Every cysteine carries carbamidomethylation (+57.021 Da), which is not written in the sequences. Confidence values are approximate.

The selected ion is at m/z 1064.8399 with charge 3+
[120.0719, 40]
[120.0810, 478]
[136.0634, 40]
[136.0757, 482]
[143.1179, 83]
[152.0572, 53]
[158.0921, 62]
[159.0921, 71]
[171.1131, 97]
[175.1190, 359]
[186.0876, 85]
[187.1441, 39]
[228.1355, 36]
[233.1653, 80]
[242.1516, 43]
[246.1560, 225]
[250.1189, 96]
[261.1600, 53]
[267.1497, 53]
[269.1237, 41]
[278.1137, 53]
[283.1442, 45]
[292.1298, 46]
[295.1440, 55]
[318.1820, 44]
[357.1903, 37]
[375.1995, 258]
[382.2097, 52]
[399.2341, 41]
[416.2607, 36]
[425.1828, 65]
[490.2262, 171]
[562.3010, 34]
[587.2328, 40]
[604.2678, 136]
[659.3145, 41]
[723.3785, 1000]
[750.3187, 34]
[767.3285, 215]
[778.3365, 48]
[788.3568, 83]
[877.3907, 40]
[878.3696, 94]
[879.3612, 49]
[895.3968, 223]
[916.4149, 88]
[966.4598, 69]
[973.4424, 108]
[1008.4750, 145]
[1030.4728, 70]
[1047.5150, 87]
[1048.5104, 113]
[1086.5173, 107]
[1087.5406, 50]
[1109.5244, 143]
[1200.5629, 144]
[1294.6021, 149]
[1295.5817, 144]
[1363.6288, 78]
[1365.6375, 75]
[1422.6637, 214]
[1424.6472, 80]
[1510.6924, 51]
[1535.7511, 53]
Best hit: GLYSTHEGAGINYFFLGAGQTLQYNDEAR 0.99
Precursor error: +0.9 ppm; Explained intensity: 69%; Bonds covered: 22 of 28; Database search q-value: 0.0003; Stretches of unproven order: G1-L2, Y3-H6, G8-A9, G19-Q20
Explained peaks: 120.0810 -> F immonium, 136.0757 -> Y immonium, 143.1179 -> a2+, 158.0921 -> y1-NH3+, 171.1131 -> b2+, 175.1190 -> y1+, 186.0876 -> internal-GQ, 228.1355 -> internal-IN, 233.1653 -> internal-FL-CO, 242.1516 -> internal-LQ, 246.1560 -> y2+, 250.1189 -> internal-NY-CO, 261.1600 -> internal-FL, 267.1497 -> internal-FF-CO, 278.1137 -> internal-NY, 292.1298 -> internal-QY, 295.1440 -> internal-FF, 318.1820 -> internal-FLG, 357.1903 -> y3-H2O+, 375.1995 -> y3+, 425.1828 -> internal-NYF, 490.2262 -> y4+, 604.2678 -> y5+, 659.3145 -> b6+, 767.3285 -> y6+, 788.3568 -> b7+, 878.3696 -> y7-NH3+, 895.3968 -> y7+, 916.4149 -> b9+, 973.4424 -> b10+, 1008.4750 -> y8+, 1086.5173 -> b11+, 1109.5244 -> y9+, 1200.5629 -> b12+, 1294.6021 -> y11+, 1363.6288 -> b13+, 1365.6375 -> y12+, 1422.6637 -> y13+, 1510.6924 -> b14+, 1535.7511 -> y14+

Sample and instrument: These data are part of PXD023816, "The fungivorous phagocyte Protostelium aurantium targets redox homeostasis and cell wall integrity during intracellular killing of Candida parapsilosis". The study's record names Lodderomyces parapsilosis and Planoprotostelium fungivorum. Sample conditions: material: amoeba trophozoite cytoplasmic granules; medium: 2 mM phosphate buffer with Candida parapsilosis as food; extract: 2% acetic acid extract of membrane pellet, 10 kDa concentrated. The peptides result from digestion with trypsin. The instrument used was Q Exactive HF.